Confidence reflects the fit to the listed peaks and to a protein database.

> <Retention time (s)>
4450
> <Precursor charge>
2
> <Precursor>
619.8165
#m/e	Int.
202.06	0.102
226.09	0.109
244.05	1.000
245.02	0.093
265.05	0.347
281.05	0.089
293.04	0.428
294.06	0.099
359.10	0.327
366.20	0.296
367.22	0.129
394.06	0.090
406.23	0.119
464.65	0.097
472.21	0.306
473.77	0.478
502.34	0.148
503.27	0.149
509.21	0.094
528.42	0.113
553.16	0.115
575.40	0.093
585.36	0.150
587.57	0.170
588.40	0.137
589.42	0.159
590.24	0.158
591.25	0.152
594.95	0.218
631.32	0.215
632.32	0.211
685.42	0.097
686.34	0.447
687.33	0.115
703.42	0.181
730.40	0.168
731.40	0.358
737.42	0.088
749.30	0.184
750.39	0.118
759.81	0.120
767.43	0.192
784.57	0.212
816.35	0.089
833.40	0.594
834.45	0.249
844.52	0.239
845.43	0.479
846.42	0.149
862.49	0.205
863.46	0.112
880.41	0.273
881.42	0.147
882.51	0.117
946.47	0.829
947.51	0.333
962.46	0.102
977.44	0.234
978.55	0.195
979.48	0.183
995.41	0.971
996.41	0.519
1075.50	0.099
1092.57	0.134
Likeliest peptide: YEIM(+15.99)TILDPK
Confidence: 0.90
Runners-up: nothing close
Modified residues: oxidation on M4
Theoretical neutral mass: 1237.6264 Da
Share of listed intensity explained: 59%
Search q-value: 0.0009
Protein's organism: Mesomycoplasma hyopneumoniae
Measured neutral mass: 1237.618 Da
Identified fragments: y2 244.05, y3 359.10, y4 472.21, y5 585.36, y6 686.34, y7 833.40, y8 946.47, y8(2+) 473.77, y9 1075.50, b2 293.04, b3 406.23, b4 553.16, b6 767.43, b7 880.41, b8 995.41, b9 1092.57, y2-H2O 226.09, y7-NH3 816.35, b6-H2O 749.30, b8-H2O 977.44, a2 265.05, y6 iso1 687.33, y7 iso1 834.45, b7 iso1 881.42, y8 iso1 947.51, b8 iso1 996.41

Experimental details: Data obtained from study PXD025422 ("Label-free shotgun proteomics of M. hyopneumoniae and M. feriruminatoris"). The study covers Mesomycoplasma hyopneumoniae 232 and Mycoplasma feriruminatoris. Experimental condition: strain: 232; material: cells; medium: Hayflick medium without glucose with 0.5% sodium pyruvate; time: 48 h growth. Peptides were generated by digestion with trypsin. Instrument: LTQ Orbitrap Velos (fragmentation by CID). Expect fragment mass errors of up to 0.5 m/z.